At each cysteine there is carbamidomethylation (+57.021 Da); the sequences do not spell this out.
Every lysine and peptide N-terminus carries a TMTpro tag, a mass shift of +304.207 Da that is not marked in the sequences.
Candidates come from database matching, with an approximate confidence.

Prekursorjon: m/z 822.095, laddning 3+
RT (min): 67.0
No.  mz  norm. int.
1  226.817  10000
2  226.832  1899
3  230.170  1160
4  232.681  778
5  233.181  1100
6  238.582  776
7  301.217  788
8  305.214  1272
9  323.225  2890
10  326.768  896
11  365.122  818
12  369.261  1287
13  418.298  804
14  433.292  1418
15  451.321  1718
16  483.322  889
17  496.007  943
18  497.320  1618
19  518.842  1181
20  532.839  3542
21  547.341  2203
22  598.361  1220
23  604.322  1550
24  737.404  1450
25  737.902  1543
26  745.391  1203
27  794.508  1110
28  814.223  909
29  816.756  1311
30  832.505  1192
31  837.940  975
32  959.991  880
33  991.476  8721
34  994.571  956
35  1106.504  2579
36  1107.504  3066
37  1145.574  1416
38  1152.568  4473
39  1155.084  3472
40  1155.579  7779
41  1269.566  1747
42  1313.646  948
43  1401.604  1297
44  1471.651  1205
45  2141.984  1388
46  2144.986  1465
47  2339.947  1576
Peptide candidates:
- KQQAMYN[Deamidated]SNWGQLMR (99%)
Molecular formula: C95[13C]14H172N26[15N]4O30S2 | Share of listed intensity explained: 37% | Cleavages seen: 10 of 14 | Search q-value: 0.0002 | Measured neutral mass: 2463.263 Da | Order not shown by the fragments: S8-N9, G11-M14
Peak labels: intact tag = 305.214 | b1^2 = 369.261 | b2^2 = 433.292 | b3^2 = 497.320 | b4^2 = 532.839 | b5^2 = 598.361 | y5 = 604.322 | b7^2 = 737.404 | b7^2+i = 737.902 | b9^2 = 837.940 | y8 = 991.476 | y9 = 1106.504 | y9+i = 1107.504 | b14^2 = 1145.574 | y10 = 1269.566 | y12 = 1471.651

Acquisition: Protein cleavage by trypsin. These spectra were measured on Orbitrap Fusion Lumos.